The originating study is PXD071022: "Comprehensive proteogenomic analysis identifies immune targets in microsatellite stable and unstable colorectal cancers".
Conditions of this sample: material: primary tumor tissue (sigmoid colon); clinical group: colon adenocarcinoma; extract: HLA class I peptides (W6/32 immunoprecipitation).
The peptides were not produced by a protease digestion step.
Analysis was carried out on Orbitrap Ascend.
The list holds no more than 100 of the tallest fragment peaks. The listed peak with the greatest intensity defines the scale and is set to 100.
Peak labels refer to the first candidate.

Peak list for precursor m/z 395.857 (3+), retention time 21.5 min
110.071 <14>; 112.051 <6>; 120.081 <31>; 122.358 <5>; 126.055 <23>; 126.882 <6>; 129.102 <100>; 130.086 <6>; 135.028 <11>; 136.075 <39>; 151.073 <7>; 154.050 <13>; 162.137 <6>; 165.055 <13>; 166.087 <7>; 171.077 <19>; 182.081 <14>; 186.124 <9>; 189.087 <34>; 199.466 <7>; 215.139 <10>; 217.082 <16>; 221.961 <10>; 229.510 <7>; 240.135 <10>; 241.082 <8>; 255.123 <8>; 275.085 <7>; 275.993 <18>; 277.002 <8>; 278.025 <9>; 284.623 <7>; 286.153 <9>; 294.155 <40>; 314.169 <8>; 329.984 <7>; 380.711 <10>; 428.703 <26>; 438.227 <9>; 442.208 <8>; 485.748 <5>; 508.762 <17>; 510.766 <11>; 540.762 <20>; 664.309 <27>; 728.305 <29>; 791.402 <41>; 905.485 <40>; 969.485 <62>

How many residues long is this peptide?
It has 9 residues.

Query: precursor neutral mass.
1184.549 Da [(m/z − 1.00728) × 3].

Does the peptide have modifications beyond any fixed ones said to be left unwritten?
Yes. Present: oxidation on M7.

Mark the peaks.
y7 at 969.485, y7-64 at 905.485, immonium Y at 136.075, a2 at 189.087, y5 at 728.305, y5-64 at 664.309, y6^2+ at 428.703, y8-18^2+ at 540.762, b2 at 217.082, y1 at 182.081, b7^2+ at 438.227

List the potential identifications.
SELKNRM[+15.9949]EY, near certain, 99%

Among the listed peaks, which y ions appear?
y1, y5, y6 and y7.

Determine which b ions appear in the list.
b2 and b7.

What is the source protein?
Serine/threonine-protein kinase PLK2 (PLK2, Q9NYY3), residues 667 to 675.

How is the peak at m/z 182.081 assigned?
That peak, m/z 182.081, is y1: the last residue (Y), charge 1+.